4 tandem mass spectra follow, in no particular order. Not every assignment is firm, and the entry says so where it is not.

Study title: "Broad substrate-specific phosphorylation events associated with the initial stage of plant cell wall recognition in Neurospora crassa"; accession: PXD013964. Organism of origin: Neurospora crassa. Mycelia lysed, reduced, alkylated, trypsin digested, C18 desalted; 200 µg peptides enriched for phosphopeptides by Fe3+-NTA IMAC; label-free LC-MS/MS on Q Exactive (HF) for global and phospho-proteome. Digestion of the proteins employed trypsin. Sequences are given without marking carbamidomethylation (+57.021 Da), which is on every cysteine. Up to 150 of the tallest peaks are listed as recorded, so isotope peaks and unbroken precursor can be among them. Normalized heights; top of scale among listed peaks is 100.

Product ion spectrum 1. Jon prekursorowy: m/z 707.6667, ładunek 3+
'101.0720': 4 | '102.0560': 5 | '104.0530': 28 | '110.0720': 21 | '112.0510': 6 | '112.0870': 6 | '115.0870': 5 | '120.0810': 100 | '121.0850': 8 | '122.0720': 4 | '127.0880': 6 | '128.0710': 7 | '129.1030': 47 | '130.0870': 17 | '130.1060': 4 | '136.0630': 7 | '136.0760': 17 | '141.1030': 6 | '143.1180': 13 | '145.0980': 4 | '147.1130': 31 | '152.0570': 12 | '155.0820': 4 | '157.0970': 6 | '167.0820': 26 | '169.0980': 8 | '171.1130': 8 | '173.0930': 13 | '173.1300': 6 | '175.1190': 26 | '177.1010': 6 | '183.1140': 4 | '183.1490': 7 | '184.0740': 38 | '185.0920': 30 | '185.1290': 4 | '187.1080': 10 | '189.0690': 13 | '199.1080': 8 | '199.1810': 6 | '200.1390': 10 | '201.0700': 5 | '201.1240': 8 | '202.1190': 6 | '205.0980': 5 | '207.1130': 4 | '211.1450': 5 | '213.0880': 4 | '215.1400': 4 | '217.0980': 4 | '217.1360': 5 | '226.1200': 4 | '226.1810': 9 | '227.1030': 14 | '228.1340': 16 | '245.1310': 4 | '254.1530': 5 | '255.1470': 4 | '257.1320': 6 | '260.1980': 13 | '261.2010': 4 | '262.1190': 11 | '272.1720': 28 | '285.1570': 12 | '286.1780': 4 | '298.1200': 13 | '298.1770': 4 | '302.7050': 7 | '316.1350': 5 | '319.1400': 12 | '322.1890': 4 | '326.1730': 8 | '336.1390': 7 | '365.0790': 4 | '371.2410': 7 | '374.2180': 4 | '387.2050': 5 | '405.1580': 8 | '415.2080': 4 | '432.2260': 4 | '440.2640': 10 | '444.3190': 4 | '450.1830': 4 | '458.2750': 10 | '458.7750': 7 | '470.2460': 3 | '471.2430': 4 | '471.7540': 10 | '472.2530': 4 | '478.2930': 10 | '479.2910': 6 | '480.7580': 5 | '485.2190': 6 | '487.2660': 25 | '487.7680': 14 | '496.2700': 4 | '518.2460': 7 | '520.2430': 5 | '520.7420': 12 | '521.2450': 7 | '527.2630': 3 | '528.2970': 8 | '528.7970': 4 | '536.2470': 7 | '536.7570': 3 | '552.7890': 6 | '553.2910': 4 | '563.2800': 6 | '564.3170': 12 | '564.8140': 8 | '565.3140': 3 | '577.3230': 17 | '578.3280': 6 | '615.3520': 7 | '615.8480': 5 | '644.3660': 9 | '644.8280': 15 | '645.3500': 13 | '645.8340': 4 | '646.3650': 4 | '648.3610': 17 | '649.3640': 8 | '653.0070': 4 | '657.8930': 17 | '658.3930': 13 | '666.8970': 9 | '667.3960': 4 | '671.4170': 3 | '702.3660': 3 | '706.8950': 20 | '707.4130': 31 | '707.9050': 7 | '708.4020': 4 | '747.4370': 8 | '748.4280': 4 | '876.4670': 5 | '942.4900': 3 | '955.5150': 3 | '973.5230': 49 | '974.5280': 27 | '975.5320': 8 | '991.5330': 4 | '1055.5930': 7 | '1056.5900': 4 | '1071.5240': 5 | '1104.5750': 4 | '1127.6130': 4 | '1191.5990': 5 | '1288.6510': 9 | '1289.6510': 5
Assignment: MGFNLGLPSMPEVAHS[+79.9663]VPR isolated at M+2
Confidence: near certain
Calculated mass: 2117.9792 Da
Explained intensity: 39%
Fragment ions:
175.12  y1 +R
272.17  y2 +P
371.24  y3 +V
536.25  y9++
189.07  b2 +MG
336.14  b3 +F
450.18  b4 +N
255.15  y2-NH3
440.26  y4-H3PO4
577.32  y5-H3PO4
648.36  y6-H3PO4
747.44  y7-H3PO4
374.22  y7-H3PO4++
876.47  y8-H3PO4
973.52  y9-H3PO4
487.27  y9-H3PO4++
1104.58  y10-H3PO4
552.79  y10-H3PO4++
1191.60  y11-H3PO4
1288.65  y12-H3PO4
644.83  y12-H3PO4++
285.16  internal-NLG
298.12  internal-PSM-H2O
298.18  internal-LPS
316.14  internal-PSM
319.14  internal-GFN
326.17  internal-PEV
432.23  internal-GFNL
102.06  imm. E
104.05  imm. M
110.07  imm. H
112.09  imm. R-NH3
120.08  imm. F
121.09  imm. F iso1
487.77  y9-H3PO4++ iso1
553.29  y10-H3PO4++ iso1
578.33  y5-H3PO4 iso1
649.36  y6-H3PO4 iso1
974.53  y9-H3PO4 iso1
975.53  y9-H3PO4 iso2
1289.65  y12-H3PO4 iso1

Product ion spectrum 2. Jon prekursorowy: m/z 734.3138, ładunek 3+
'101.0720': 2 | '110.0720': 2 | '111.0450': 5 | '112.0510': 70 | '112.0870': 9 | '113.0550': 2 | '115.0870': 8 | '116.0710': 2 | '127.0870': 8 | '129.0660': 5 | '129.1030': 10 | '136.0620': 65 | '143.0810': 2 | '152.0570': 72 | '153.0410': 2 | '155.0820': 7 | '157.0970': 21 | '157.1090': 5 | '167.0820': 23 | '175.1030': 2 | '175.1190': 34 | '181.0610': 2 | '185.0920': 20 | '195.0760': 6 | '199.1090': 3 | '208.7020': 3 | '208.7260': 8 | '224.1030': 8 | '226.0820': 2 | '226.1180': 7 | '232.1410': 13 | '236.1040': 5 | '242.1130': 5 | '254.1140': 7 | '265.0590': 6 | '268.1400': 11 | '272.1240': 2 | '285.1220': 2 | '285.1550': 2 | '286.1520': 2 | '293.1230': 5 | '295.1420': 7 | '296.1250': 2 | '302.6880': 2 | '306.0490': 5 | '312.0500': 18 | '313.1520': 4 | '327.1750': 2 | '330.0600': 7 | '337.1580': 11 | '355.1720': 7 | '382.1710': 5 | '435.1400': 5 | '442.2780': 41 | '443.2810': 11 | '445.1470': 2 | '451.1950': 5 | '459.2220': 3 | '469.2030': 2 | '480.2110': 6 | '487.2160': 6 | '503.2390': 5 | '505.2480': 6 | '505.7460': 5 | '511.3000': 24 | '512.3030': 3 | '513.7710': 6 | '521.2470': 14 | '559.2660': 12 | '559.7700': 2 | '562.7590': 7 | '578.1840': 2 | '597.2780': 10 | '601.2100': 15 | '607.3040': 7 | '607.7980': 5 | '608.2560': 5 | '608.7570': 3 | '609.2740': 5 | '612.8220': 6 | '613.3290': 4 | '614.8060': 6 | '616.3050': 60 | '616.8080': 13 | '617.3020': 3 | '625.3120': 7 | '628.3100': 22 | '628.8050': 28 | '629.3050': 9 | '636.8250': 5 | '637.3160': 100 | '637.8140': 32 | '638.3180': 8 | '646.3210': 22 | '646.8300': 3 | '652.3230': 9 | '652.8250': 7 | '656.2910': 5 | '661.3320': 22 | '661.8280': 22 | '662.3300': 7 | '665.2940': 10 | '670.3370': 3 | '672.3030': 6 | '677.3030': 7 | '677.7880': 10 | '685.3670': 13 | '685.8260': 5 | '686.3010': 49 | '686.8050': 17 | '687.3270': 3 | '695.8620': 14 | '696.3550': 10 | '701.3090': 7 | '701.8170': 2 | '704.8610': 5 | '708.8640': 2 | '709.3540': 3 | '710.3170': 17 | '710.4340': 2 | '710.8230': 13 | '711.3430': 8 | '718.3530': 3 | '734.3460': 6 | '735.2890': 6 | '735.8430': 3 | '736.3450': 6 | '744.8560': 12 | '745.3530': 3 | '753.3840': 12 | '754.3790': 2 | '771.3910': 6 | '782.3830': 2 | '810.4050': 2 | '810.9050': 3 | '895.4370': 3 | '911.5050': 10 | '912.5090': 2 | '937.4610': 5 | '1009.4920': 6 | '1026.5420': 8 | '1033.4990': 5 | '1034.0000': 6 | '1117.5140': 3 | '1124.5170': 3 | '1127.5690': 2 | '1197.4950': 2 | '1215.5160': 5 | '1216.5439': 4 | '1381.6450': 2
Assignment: AGPSSSGAPSPT[+79.9663]N[+0.9840]GGSAKS[+79.9663]PLGR
Confidence: very likely
Calculated mass: 2199.9199 Da
Explained intensity: 17%
Fragment ions:
175.12  y1 +R
232.14  y2 +G
442.28  y4 +PL
609.27  y5 +S[+79.9663]
895.44  y8 +SAK
1009.49  y10 +GG
505.25  y10++
1124.52  y11 +N[+0.9840]
562.76  y11++
129.07  b2 +AG
226.12  b3 +P
313.15  b4 +S
487.22  b6 +SS
157.11  y1-H2O
511.30  y5-H3PO4
710.43  y7-H3PO4
911.51  y10-H3PO4
1026.54  y11-H3PO4
513.77  y11-H3PO4++
744.86  y15-H3PO4++
295.14  b4-H2O
382.17  b5-H2O
469.20  b6-H2O
101.07  a2
285.16  a4
459.22  a6
112.09  imm. R-NH3
443.28  y4 iso1
505.75  y10++ iso1
512.30  y5-H3PO4 iso1
745.35  y15-H3PO4++ iso1
912.51  y10-H3PO4 iso1

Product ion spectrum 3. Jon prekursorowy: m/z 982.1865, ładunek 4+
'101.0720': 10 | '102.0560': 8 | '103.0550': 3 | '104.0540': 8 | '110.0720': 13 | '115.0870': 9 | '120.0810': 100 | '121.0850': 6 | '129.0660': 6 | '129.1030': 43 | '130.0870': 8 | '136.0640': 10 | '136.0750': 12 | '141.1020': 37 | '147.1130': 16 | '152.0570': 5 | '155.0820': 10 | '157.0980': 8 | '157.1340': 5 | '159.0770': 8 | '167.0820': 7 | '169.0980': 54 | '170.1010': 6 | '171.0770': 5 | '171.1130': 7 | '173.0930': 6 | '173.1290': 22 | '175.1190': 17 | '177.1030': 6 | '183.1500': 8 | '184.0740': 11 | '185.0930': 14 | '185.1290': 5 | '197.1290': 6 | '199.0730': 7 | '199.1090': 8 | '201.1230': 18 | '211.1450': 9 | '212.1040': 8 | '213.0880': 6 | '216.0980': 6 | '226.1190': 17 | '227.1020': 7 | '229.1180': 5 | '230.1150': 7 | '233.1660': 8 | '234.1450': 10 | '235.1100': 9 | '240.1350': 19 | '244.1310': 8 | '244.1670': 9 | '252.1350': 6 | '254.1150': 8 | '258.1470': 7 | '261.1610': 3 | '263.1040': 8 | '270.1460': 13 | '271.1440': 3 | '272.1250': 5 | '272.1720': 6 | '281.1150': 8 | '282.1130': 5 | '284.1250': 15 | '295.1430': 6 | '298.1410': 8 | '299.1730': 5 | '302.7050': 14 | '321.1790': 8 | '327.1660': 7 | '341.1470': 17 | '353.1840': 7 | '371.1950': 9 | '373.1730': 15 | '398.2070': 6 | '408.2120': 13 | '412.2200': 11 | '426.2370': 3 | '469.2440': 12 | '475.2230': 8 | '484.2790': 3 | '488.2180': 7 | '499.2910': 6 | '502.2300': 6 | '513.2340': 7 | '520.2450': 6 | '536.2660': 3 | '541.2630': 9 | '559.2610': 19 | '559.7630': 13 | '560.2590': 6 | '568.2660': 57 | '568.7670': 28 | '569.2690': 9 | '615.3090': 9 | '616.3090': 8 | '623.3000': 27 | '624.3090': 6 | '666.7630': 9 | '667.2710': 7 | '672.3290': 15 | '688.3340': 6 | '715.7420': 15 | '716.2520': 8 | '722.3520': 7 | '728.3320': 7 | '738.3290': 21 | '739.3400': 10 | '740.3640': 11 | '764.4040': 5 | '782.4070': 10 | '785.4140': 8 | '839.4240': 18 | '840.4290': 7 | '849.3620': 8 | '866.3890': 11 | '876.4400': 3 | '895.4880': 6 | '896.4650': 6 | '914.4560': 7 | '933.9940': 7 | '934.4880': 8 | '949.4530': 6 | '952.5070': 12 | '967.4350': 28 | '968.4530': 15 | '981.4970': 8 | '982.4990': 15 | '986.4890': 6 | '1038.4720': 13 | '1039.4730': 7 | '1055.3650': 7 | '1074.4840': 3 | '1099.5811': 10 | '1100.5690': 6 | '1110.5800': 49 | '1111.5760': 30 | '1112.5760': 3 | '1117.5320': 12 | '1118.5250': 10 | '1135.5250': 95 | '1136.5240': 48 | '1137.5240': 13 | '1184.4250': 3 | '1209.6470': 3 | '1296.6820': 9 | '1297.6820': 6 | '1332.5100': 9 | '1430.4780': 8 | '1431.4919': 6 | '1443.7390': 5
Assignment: SIEDRGS[+79.9663]DDEMDFLFGPADKPSSVIPATQDSQSSSK isolated at M+2
Confidence: very likely
Competing matches: S[+79.9663]IEDRGSDDEMDFLFGPADKPSSVIPATQDSQSSSK isolated at M+2, long shot
Too few site-determining ions to place the modification firmly.
Calculated mass: 3922.7092 Da
Explained intensity: 48%
Fragment ions, assuming the first:
147.11  y1 +K
234.15  y2 +S
321.18  y3 +S
408.21  y4 +S
536.27  y5 +Q
623.30  y6 +S
738.33  y7 +D
866.39  y8 +Q
967.44  y9 +T
1038.47  y10 +A
1135.53  y11 +P
568.27  y11++
201.12  b2 +SI
1055.37  b9
1184.43  b10 +E
1430.48  b12 +MD
715.74  b12++
129.10  y1-H2O
130.09  y1-NH3
849.36  y8-NH3
559.26  y11-H2O++
1332.51  b12-H3PO4
666.76  b12-H3PO4++
173.13  a2
226.12  internal-GPA
252.14  internal-PAT-H2O
254.12  internal-PSS-H2O
270.15  internal-PAT
272.13  internal-PSS
284.13  internal-PAD
341.15  internal-GPAD
371.20  internal-PSSV
398.21  internal-PATQ
412.22  internal-PADK
484.28  internal-PSSVI
513.23  internal-PATQD
101.07  imm. Q
102.06  imm. E
104.05  imm. M
120.08  imm. F
121.09  imm. F iso1
559.76  y11-H2O++ iso1
568.77  y11++ iso1
569.27  y11++ iso2
624.31  y6 iso1
667.27  b12-H3PO4++ iso1
1039.47  y10 iso1
1136.52  y11 iso1
1137.52  y11 iso2
1431.49  b12 iso1

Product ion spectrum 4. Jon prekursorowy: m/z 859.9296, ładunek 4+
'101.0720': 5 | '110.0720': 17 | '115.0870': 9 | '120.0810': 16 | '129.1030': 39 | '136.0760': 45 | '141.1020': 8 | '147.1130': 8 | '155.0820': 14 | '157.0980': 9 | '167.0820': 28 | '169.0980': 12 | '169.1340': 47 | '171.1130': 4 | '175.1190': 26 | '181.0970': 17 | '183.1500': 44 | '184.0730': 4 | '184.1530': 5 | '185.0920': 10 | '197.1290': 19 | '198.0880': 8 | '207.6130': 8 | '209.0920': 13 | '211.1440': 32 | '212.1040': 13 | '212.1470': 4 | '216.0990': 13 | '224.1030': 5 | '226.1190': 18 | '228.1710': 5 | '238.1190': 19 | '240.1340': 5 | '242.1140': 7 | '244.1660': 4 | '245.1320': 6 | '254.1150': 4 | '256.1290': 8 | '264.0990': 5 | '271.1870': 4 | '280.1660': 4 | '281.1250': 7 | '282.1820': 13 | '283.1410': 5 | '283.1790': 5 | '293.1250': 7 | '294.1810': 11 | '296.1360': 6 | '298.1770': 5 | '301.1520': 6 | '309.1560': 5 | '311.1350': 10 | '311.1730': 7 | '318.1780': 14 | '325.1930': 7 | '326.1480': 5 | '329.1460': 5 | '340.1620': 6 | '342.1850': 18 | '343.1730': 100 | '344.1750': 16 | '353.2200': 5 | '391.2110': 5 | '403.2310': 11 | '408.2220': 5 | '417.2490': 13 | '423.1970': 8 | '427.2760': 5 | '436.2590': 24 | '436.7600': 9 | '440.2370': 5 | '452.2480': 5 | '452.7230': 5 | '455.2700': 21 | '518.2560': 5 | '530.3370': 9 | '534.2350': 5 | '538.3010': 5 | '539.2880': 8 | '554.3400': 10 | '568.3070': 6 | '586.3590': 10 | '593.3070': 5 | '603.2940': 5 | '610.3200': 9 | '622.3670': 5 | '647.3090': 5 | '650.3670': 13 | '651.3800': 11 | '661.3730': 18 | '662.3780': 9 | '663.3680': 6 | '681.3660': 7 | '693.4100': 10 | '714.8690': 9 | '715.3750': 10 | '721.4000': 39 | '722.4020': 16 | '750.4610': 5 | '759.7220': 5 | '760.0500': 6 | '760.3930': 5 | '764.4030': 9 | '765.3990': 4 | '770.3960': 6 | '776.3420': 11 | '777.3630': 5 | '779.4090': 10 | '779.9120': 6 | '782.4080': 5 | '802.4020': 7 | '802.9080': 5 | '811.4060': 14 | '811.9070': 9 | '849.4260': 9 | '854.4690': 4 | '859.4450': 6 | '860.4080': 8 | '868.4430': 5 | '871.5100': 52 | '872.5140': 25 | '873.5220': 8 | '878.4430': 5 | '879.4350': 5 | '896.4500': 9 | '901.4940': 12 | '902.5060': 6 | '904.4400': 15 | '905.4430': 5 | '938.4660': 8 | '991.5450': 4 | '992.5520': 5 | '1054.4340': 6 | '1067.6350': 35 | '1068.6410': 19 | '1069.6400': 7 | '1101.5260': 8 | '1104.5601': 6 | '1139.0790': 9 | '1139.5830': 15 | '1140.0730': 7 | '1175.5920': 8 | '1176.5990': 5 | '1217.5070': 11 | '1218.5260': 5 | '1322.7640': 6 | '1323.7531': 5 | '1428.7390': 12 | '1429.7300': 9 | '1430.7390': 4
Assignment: VKESTSS[+79.9663]PSAYPGSSPLAATNPSAPVPIMLVGNK isolated at M+2
Confidence: long shot
Competing matches: VKESTSSPSAY[+79.9663]PGSSPLAATNPSAPVPIMLVGNK isolated at M+2, long shot; VKES[+79.9663]TSSPSAYPGSSPLAATNPSAPVPIMLVGNK isolated at M+2, long shot; VKESTS[+79.9663]SPSAYPGSSPLAATNPSAPVPIMLVGNK isolated at M+2, long shot
Too few site-determining ions to place the modification firmly.
Fragment ions, assuming the first:
147.11  y1 +K
318.18  y3 +GN
417.25  y4 +V
530.34  y5 +L
661.37  y6 +M
871.51  y8 +PI
436.26  y8++
1067.64  y10 +PV
1322.76  y13 +PSA
228.17  b2 +VK
1054.43  b10
1217.51  b11 +Y
129.10  y1-H2O
301.15  y3-NH3
211.14  b2-NH3
224.10  internal-PGS-H2O
238.12  internal-PSA-H2O
242.11  internal-PGS
256.13  internal-PSA
280.17  internal-SPL-H2O
282.18  internal-PLA
294.18  internal-PVP
298.18  internal-SPL
329.15  internal-PGSS
342.19  internal-PIM
353.22  internal-PLAA
455.27  internal-PIML
539.29  internal-PGSSPL
554.34  internal-PIMLV
568.31  internal-PLAATN
136.08  imm. Y
212.15  b2-NH3 iso1
436.76  y8++ iso1
662.38  y6 iso1
872.51  y8 iso1
873.52  y8 iso2
1068.64  y10 iso1
1069.64  y10 iso2